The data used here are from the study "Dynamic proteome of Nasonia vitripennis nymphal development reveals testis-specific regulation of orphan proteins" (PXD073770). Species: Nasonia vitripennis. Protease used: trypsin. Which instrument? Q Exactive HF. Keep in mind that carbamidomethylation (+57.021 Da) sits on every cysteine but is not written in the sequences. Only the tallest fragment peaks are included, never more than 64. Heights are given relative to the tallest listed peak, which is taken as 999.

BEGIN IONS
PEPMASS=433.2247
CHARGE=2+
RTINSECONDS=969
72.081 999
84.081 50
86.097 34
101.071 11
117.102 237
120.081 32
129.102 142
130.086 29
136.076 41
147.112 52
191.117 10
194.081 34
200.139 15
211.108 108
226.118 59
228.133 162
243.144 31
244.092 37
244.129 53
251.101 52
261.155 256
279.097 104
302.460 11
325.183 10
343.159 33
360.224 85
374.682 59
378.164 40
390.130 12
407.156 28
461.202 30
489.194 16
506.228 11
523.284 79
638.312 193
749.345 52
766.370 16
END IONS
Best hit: VQDYVNK, 0.99
Chemical formula: C38H60N10O13; Mass error: +0.8 ppm; Intensity explained: 85%; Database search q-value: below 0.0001; Stretches of unproven order: none
Peak identities: immonium V (72.081); immonium K-NH3 (84.081); immonium Q (101.071); y1-H2O (129.102); y1-NH3 (130.086); immonium Y (136.076); y1 (147.112); a2 (200.139); b2-NH3 (211.108); b2 (228.133); y2-H2O (243.144); int. QD (244.092); y2-NH3 (244.129); int. DY-CO (251.101); y2 (261.155); int. DY (279.097); b3 (343.159); y3 (360.224); y6-H2O^2+ (374.682); int. DYV (378.164); int. QDY (407.156); b4-NH3 (489.194); b4 (506.228); y4 (523.284); y5 (638.312); y6-NH3 (749.345); y6 (766.370)